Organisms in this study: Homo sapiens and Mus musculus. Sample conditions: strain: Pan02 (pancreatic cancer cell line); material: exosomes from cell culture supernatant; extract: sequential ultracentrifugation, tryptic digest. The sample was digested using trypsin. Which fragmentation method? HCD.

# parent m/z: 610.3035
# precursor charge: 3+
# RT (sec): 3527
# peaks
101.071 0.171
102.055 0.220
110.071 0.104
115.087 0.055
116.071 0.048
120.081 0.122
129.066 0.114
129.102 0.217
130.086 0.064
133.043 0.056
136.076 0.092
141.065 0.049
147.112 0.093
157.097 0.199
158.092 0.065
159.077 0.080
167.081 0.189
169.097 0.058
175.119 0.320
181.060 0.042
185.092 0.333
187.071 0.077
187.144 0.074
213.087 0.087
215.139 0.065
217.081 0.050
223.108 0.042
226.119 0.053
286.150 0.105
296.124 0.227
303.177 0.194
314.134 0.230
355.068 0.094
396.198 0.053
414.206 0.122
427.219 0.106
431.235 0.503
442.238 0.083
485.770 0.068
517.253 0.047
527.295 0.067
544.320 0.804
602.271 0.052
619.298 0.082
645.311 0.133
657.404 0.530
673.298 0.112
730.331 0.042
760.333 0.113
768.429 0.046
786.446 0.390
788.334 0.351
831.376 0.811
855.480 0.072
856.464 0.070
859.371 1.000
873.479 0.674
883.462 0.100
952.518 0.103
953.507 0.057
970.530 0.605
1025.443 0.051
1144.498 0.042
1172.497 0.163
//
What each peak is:
- imm Q, 101.07
- imm E, 102.06
- internal-GA, 129.07
- imm C(cam), 133.04
- internal-PS-28, 157.10
- y1-17, 158.09
- a2, 159.08
- internal-PS-18, 167.08
- internal-AP, 169.10
- y1, 175.12
- internal-PS, 185.09
- b2, 187.07
- internal-SE, 217.08
- internal-GAP, 226.12
- internal-RE, 286.15
- internal-PSE-18, 296.12
- y2, 303.18
- internal-PSE, 314.13
- y3-17, 414.21
- internal-PSEL, 427.22
- y3, 431.24
- b4, 442.24
- y8^2, 485.77
- y4-17, 527.30
- y4, 544.32
- y5, 657.40
- y6-18, 768.43
- y6, 786.45
- b7, 788.33
- a8, 831.38
- b8, 859.37
- y7, 873.48
- y8-18, 952.52
- y8-17, 953.51
- y8, 970.53
- b10-18, 1025.44
- a11, 1144.50
- b11, 1172.50
Proposed sequence: GEVREC(+57.02)GAPSELLQQR
Conf.: secure, 98%
Modified residues: carbamidomethylation on C6
Chemical formula: C74H125N25O27S
Monoisotopic mass: 1827.8897 Da
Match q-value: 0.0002
Protein's organism: Mus musculus
Precursor neutral mass: 1827.889 Da
Order not fixed by the main ion series: G1-E2, V3-R4, E5-G7